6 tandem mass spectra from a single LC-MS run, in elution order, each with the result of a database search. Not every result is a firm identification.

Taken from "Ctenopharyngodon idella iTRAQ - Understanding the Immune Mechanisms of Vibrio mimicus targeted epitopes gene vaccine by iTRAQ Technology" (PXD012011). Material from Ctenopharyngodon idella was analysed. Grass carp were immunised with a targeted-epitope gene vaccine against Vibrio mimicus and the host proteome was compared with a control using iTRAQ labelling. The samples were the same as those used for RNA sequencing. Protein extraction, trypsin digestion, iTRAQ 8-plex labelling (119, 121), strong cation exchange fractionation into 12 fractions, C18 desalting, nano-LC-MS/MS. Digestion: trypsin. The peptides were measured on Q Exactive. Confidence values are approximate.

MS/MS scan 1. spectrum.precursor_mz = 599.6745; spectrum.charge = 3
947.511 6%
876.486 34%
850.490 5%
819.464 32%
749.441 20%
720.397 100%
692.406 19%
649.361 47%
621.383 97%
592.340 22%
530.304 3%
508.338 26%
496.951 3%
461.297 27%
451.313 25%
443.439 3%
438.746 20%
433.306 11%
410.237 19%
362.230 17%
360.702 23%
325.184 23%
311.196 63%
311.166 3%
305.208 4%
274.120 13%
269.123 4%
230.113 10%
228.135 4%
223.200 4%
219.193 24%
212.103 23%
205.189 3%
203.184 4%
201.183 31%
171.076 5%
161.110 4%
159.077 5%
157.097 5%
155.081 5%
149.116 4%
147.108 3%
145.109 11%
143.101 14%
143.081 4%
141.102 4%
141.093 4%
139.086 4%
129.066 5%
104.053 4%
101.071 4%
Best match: [iTRAQ8plex]-GVMGAVGATGAP[Oxidation]GK[iTRAQ8plex]
Posterior probability: 0.90
Monoisotopic mass: 1796.0076 Da
Error: -3.3 ppm
Protein: Collagen type I alpha 1 (COLlA1, E2GK07)
Precursor neutral mass: 1796.002 Da
Order not shown by the fragments: G10-A11
Interpreted peaks:
947.511 6% <b8>
876.486 34% <b7>
850.490 5% <y6>
819.464 32% <b6>
749.441 20% <y5>
720.397 100% <b5>
692.406 19% <a5>
649.361 47% <b4>
621.383 97% <y3>
592.340 22% <b3>
530.304 3% <y9-H2O(2+)>
508.338 26% <y2>
496.951 3% <n/a>
461.297 27% <b2>
451.313 25% <y1>
443.439 3% <n/a>
438.746 20% <n/a>
433.306 11% <a2>
410.237 19% <n/a>
362.230 17% <b1>
360.702 23% <n/a>
325.184 23% <n/a>
311.196 63% <y3(2+)>
311.166 3% <n/a>
305.208 4% <cleaved tag>
274.120 13% <n/a>
269.123 4% <n/a>
230.113 10% <GAT internal>
228.135 4% <GAV internal>
223.200 4% <n/a>
219.193 24% <n/a>
212.103 23% <GAT-H2O internal>
205.189 3% <n/a>
203.184 4% <n/a>
201.183 31% <n/a>
171.076 5% <P[Oxidation]G internal>
161.110 4% <n/a>
159.077 5% <TG internal>
157.097 5% <VG internal>
155.081 5% <n/a>
149.116 4% <n/a>
147.108 3% <n/a>
145.109 11% <n/a>
143.101 14% <n/a>
143.081 4% <P[Oxidation]G-CO internal>
141.102 4% <n/a>
141.093 4% <n/a>
139.086 4% <n/a>
129.066 5% <GA internal>
104.053 4% <M immonium>
101.071 4% <GA-CO internal>

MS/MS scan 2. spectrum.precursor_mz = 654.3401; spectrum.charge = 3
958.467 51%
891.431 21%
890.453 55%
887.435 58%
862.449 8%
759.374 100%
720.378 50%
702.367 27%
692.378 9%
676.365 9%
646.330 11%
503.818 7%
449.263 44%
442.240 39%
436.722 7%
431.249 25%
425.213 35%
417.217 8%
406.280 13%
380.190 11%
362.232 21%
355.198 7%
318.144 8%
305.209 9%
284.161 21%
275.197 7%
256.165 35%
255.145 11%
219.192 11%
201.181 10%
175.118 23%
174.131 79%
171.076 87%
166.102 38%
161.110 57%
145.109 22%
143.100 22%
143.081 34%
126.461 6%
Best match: [iTRAQ8plex]-GSP[Oxidation]GTP[Oxidation]GIAGAP[Oxidation]GFP[Oxidation]GPR
Posterior probability: 0.70
Precursor neutral mass: 1959.998 Da
Interpreted peaks:
958.467 51% <y10>
891.431 21% <n/a>
890.453 55% <b7>
887.435 58% <y9>
862.449 8% <a7>
759.374 100% <y7>
720.378 50% <b5>
702.367 27% <b5-H2O>
692.378 9% <n/a>
676.365 9% <n/a>
646.330 11% <y6>
503.818 7% <n/a>
449.263 44% <b2>
442.240 39% <y4>
436.722 7% <n/a>
431.249 25% <b2-H2O>
425.213 35% <y4-NH3>
417.217 8% <n/a>
406.280 13% <n/a>
380.190 11% <y7(2+)>
362.232 21% <b1>
355.198 7% <P[Oxidation]GIA internal>
318.144 8% <P[Oxidation]GF internal>
305.209 9% <cleaved tag>
284.161 21% <P[Oxidation]GI internal>
275.197 7% <n/a>
256.165 35% <n/a>
255.145 11% <y2-NH3>
219.192 11% <n/a>
201.181 10% <n/a>
175.118 23% <y1>
174.131 79% <n/a>
171.076 87% <P[Oxidation]G internal>
166.102 38% <n/a>
161.110 57% <n/a>
145.109 22% <n/a>
143.100 22% <n/a>
143.081 34% <P[Oxidation]G-CO internal>
126.461 6% <n/a>

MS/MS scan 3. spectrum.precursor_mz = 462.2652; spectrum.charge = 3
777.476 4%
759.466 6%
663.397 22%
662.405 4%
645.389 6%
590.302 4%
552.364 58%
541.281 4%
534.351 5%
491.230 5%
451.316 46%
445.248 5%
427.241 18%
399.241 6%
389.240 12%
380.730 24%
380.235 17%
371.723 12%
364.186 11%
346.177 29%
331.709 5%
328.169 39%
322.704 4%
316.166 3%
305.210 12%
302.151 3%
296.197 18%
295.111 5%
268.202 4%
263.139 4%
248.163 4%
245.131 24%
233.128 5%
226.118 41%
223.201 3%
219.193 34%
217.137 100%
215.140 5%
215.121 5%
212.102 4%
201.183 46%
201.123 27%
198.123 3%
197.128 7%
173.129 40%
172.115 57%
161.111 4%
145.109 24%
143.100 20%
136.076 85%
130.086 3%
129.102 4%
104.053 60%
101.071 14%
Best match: MLTVYPQTK[iTRAQ8plex]
Posterior probability: 0.99
Monoisotopic mass: 1383.7739 Da
Error: -0.1 ppm
Protein: Hemoglobin subunit alpha (Q8JH84)
Precursor neutral mass: 1383.774 Da
Order not shown by the fragments: M1-L2, P6-Q7
Interpreted peaks:
777.476 4% <y4>
759.466 6% <y4-H2O>
663.397 22% <y3-NH3>
662.405 4% <y3-H2O>
645.389 6% <n/a>
590.302 4% <b5-H2O>
552.364 58% <y2>
541.281 4% <n/a>
534.351 5% <y2-H2O>
491.230 5% <n/a>
451.316 46% <y1>
445.248 5% <b4>
427.241 18% <b4-H2O>
399.241 6% <n/a>
389.240 12% <y4(2+)>
380.730 24% <y4-NH3(2+)>
380.235 17% <y4-H2O(2+)>
371.723 12% <n/a>
364.186 11% <TVY internal>
346.177 29% <b3>
331.709 5% <y3-H2O(2+)>
328.169 39% <b3-H2O>
322.704 4% <n/a>
316.166 3% <n/a>
305.210 12% <cleaved tag>
302.151 3% <n/a>
296.197 18% <n/a>
295.111 5% <n/a>
268.202 4% <n/a>
263.139 4% <VY internal>
248.163 4% <n/a>
245.131 24% <b2>
233.128 5% <n/a>
226.118 41% <PQ internal>
223.201 3% <n/a>
219.193 34% <n/a>
217.137 100% <a2>
215.140 5% <LT internal>
215.121 5% <n/a>
212.102 4% <n/a>
201.183 46% <n/a>
201.123 27% <TV internal>
198.123 3% <PQ-CO internal>
197.128 7% <LT-H2O internal>
173.129 40% <TV-CO internal>
172.115 57% <n/a>
161.111 4% <n/a>
145.109 24% <n/a>
143.100 20% <n/a>
136.076 85% <Y immonium>
130.086 3% <n/a>
129.102 4% <n/a>
104.053 60% <M immonium>
101.071 14% <Q immonium>

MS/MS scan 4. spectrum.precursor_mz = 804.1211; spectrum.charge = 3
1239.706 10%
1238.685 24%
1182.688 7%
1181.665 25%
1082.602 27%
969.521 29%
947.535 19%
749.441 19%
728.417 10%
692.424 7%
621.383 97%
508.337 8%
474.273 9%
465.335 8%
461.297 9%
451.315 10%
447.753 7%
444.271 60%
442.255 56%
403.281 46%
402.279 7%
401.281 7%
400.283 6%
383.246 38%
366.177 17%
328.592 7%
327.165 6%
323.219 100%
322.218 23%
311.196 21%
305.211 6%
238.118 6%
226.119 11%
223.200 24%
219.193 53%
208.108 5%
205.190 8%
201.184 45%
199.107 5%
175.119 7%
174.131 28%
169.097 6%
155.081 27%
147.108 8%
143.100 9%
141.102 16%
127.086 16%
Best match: [iTRAQ8plex]-VGPP[Oxidation]GPSGIVGPAGPTGAP[Oxidation]GK[iTRAQ8plex]
Posterior probability: 0.70
Precursor neutral mass: 2409.341 Da
Interpreted peaks:
1239.706 10% <n/a>
1238.685 24% <b11>
1182.688 7% <n/a>
1181.665 25% <b10>
1082.602 27% <b9>
969.521 29% <b8>
947.535 19% <y7>
749.441 19% <y5>
728.417 10% <b5>
692.424 7% <y4>
621.383 97% <y3>
508.337 8% <y2>
474.273 9% <y7(2+)>
465.335 8% <n/a>
461.297 9% <b2>
451.315 10% <y1>
447.753 7% <n/a>
444.271 60% <n/a>
442.255 56% <n/a>
403.281 46% <n/a>
402.279 7% <n/a>
401.281 7% <n/a>
400.283 6% <n/a>
383.246 38% <n/a>
366.177 17% <n/a>
328.592 7% <n/a>
327.165 6% <AGPT internal>
323.219 100% <n/a>
322.218 23% <n/a>
311.196 21% <y3(2+)>
305.211 6% <cleaved tag>
238.118 6% <n/a>
226.119 11% <GPA internal>
223.200 24% <n/a>
219.193 53% <n/a>
208.108 5% <n/a>
205.190 8% <n/a>
201.184 45% <n/a>
199.107 5% <n/a>
175.119 7% <n/a>
174.131 28% <n/a>
169.097 6% <n/a>
155.081 27% <n/a>
147.108 8% <n/a>
143.100 9% <n/a>
141.102 16% <n/a>
127.086 16% <n/a>

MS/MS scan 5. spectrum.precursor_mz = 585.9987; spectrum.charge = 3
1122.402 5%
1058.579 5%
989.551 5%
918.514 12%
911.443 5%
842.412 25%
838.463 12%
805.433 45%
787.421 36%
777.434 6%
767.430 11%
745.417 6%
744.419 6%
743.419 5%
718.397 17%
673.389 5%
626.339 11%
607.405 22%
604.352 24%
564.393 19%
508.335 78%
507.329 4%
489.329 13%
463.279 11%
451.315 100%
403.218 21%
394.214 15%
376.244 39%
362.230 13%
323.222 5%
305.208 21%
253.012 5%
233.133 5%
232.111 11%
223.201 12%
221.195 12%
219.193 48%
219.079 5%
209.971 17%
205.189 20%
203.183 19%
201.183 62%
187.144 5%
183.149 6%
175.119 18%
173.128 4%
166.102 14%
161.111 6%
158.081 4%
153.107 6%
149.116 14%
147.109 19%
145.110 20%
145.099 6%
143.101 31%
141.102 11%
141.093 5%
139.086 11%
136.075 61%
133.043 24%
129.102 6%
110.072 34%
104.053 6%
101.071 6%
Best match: [iTRAQ8plex]-ALN[Deamidated]NSLAC[Carbamidomethyl]VGK[iTRAQ8plex]
Posterior probability: 0.95
Monoisotopic mass: 1754.9810 Da
Error: -3.8 ppm
Protein: Fructose-bisphosphate aldolase (A0A162BDB6)
Precursor neutral mass: 1754.974 Da
Order not shown by the fragments: none
Interpreted peaks:
1122.402 5% <n/a>
1058.579 5% <n/a>
989.551 5% <b7>
918.514 12% <b6>
911.443 5% <n/a>
842.412 25% <n/a>
838.463 12% <y5>
805.433 45% <b5>
787.421 36% <b5-H2O>
777.434 6% <a5>
767.430 11% <y4>
745.417 6% <n/a>
744.419 6% <n/a>
743.419 5% <n/a>
718.397 17% <b4>
673.389 5% <n/a>
626.339 11% <n/a>
607.405 22% <y3>
604.352 24% <b3>
564.393 19% <n/a>
508.335 78% <y2>
507.329 4% <n/a>
489.329 13% <b2>
463.279 11% <n/a>
451.315 100% <y1>
403.218 21% <n/a>
394.214 15% <n/a>
376.244 39% <b1>
362.230 13% <n/a>
323.222 5% <n/a>
305.208 21% <cleaved tag>
253.012 5% <n/a>
233.133 5% <n/a>
232.111 11% <n/a>
223.201 12% <n/a>
221.195 12% <n/a>
219.193 48% <n/a>
219.079 5% <n/a>
209.971 17% <n/a>
205.189 20% <n/a>
203.183 19% <n/a>
201.183 62% <n/a>
187.144 5% <n/a>
183.149 6% <n/a>
175.119 18% <n/a>
173.128 4% <n/a>
166.102 14% <n/a>
161.111 6% <n/a>
158.081 4% <n/a>
153.107 6% <n/a>
149.116 14% <n/a>
147.109 19% <n/a>
145.110 20% <n/a>
145.099 6% <n/a>
143.101 31% <n/a>
141.102 11% <n/a>
141.093 5% <n/a>
139.086 11% <n/a>
136.075 61% <n/a>
133.043 24% <C(cam) immonium>
129.102 6% <n/a>
110.072 34% <n/a>
104.053 6% <n/a>
101.071 6% <n/a>

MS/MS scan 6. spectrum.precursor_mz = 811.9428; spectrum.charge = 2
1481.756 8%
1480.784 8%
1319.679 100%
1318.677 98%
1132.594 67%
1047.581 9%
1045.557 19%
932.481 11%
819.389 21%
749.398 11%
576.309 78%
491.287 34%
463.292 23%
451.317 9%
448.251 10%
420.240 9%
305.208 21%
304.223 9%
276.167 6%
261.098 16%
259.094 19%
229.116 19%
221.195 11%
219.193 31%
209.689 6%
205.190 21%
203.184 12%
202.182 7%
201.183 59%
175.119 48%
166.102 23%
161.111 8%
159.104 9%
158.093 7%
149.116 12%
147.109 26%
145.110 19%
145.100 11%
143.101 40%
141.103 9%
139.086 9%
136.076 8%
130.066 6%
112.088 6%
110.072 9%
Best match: [iTRAQ8plex]-WSLLQN[Deamidated]QTATR
Posterior probability: 0.98
Monoisotopic mass: 1621.8731 Da
Error: -1.2 ppm
Protein: Keratin-like protein (C1KH73)
Precursor neutral mass: 1621.871 Da
Order not shown by the fragments: Q5-N6, T8-A9
Interpreted peaks:
1481.756 8% <n/a>
1480.784 8% <n/a>
1319.679 100% <n/a>
1318.677 98% <n/a>
1132.594 67% <y10>
1047.581 9% <b6>
1045.557 19% <y9>
932.481 11% <y8>
819.389 21% <y7>
749.398 11% <n/a>
576.309 78% <y5>
491.287 34% <b1>
463.292 23% <a1>
451.317 9% <n/a>
448.251 10% <y4>
420.240 9% <n/a>
305.208 21% <n/a>
304.223 9% <n/a>
276.167 6% <y2>
261.098 16% <n/a>
259.094 19% <n/a>
229.116 19% <n/a>
221.195 11% <n/a>
219.193 31% <n/a>
209.689 6% <n/a>
205.190 21% <n/a>
203.184 12% <n/a>
202.182 7% <n/a>
201.183 59% <n/a>
175.119 48% <y1>
166.102 23% <n/a>
161.111 8% <n/a>
159.104 9% <n/a>
158.093 7% <y1-NH3>
149.116 12% <n/a>
147.109 26% <n/a>
145.110 19% <n/a>
145.100 11% <n/a>
143.101 40% <n/a>
141.103 9% <n/a>
139.086 9% <n/a>
136.076 8% <n/a>
130.066 6% <n/a>
112.088 6% <R-NH3 immonium>
110.072 9% <n/a>